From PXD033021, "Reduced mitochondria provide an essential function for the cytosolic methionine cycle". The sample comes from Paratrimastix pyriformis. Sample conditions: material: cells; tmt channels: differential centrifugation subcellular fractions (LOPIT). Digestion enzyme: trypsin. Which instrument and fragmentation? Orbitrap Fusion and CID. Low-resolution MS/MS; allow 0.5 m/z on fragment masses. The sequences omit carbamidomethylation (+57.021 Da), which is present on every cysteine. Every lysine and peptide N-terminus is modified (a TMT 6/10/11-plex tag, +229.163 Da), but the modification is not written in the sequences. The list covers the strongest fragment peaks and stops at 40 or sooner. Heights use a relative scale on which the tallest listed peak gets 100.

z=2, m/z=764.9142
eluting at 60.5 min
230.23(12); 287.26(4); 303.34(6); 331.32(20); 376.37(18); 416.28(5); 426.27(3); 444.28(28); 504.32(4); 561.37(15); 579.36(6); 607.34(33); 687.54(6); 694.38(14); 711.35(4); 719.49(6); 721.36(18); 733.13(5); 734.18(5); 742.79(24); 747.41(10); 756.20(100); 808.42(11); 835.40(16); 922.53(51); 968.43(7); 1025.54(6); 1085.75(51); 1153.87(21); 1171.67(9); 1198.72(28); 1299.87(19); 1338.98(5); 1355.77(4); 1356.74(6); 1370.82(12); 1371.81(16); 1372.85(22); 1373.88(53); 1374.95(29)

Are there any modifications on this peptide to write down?
The answer is no.

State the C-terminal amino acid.
It is lysine (K).

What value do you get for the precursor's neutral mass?
1527.814 Da, where the mass equals 2 times (m/z − 1.00728).

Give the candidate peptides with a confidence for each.
TLYSNCGQK
Posterior probability: 99%

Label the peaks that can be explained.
{"p-H2O 2+": 756.20, "y7": 1085.75, "y6": 922.53, "b3": 607.34, "y8": 1198.72, "b2": 444.28, "b1": 331.32, "y4": 721.36, "y1": 376.37, "y5": 835.40, "y3": 561.37, "b4": 694.38, "b5": 808.42, "b6": 968.43, "a3": 579.36, "a1": 303.34, "b7": 1025.54, "a2": 416.28, "y2": 504.32, "b2-H2O": 426.27}

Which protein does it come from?
RRM domain-containing protein (PAPYR_895, A0ABQ8UY22), residues 248 to 256.

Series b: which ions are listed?
b1, b2, b3, b4, b5, b6 and b7.